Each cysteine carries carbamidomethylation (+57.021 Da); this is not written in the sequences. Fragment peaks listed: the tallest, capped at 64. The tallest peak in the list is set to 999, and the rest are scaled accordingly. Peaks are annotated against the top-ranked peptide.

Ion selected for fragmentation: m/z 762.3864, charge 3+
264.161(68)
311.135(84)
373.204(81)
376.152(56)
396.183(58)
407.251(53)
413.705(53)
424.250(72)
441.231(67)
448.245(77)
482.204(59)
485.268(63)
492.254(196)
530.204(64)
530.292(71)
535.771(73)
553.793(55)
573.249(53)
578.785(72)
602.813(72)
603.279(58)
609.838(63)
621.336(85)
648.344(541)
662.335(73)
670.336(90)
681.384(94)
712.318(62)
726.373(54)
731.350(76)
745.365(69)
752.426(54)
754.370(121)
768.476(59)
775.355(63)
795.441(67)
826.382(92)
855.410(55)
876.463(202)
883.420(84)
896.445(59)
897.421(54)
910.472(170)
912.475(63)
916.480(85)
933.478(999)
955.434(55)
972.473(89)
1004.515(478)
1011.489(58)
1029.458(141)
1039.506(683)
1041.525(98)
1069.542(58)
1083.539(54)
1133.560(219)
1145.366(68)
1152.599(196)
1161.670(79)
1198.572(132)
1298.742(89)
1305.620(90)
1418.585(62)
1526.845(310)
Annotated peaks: y(4) (492.254), y(6) +GV (648.344), y(8) +ID (876.463), y(9) +G (933.478), y(10) +A (1004.515), y(11) +E (1133.560), b(5) (424.250), b(7) +KE (681.384), b(8) +N (795.441), b(9) +D (910.472), b(10) +E (1039.506), b(11) +I (1152.599), y(7)-H2O (745.365), int IKEN (485.268)
Candidate: GVGPIKENDEIEAGIDGVVSMR
Chance of being right: 0.99
Calculated mass: 2284.1369 Da | Precursor error: +0.2 ppm | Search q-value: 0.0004 | Protein: Oxaloacetate tautomerase FAHD1, mitochondrial (Fahd1, Q8R0F8) | Residues: 192-213 | Organism: Mus musculus | Precursor neutral mass: 2284.137 Da

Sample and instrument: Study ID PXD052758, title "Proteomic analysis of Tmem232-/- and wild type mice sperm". The sample originates from Mus musculus. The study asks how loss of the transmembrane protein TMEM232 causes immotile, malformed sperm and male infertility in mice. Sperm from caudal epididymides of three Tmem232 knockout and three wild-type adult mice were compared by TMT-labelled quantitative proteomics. Sample conditions: material: sperm from caudal epididymis; time: 8 weeks old; multiplexed genotypes: Tmem232 knockout and wild type. Digestion: trypsin. The mass spectrometer used for acquisition was timsTOF Pro. Fragments with a clear isotope pattern were recalculated as singly charged ions.